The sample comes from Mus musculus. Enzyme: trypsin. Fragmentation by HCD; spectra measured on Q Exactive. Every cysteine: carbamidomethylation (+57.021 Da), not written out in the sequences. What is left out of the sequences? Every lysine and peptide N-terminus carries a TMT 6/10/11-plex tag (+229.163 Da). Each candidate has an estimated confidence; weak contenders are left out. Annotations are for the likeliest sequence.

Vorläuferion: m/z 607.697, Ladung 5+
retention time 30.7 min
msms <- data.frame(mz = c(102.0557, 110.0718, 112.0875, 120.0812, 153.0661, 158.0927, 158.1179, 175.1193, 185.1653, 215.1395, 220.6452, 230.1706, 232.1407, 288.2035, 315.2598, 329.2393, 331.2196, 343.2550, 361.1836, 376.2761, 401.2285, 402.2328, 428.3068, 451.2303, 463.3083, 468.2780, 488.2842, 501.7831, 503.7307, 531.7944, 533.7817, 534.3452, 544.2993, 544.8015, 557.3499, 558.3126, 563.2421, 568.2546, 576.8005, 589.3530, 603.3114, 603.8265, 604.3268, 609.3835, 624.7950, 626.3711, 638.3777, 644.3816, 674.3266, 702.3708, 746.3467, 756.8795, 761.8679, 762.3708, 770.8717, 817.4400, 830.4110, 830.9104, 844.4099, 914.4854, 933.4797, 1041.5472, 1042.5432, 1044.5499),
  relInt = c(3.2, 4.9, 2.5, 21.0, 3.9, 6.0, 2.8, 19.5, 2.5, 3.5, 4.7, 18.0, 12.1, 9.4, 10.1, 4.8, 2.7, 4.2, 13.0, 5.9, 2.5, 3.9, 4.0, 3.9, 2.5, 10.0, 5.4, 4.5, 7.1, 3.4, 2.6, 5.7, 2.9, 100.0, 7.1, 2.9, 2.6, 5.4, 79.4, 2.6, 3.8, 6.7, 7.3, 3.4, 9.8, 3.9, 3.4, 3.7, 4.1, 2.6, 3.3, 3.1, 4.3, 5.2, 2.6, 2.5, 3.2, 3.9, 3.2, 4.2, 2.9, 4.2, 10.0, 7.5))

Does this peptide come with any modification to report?
The answer is no.

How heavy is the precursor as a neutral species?
It comes to 3033.449 Da, via (m/z − 1.00728) × 5.

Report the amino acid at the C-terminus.
Arginine (R)

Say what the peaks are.
immonium E	102.0557
immonium H	110.0718
immonium R-NH3	112.0875
immonium F	120.0812
y1-NH3	158.0927
y1	175.1193
cleaved tag	230.1706
y2	232.1407
b1	331.2196
y3	361.1836
b2	468.2780
y9++	503.7307
y5	563.2421
y10++	568.2546
b8++	603.8265
b8++ isotope	604.3268
y11++	624.7950
y12++	674.3266
b11-H2O++	761.8679
b11-H2O++ isotope	762.3708
b11++	770.8717
b12++	844.4099

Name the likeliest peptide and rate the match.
{"THIEQRPDCSSFVIESAERSDEGR": "99%"}

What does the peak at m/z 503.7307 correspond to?
m/z 503.7307 is y9++: the last 9 residues (SAERSDEGR), charge 2+.

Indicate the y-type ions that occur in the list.
y1, y2, y3, y5, y9, y10, y11 and y12.

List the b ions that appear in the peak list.
b1, b2, b8, b11 and b12.

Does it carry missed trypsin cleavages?
Missed cleavage count: 1; located after R19.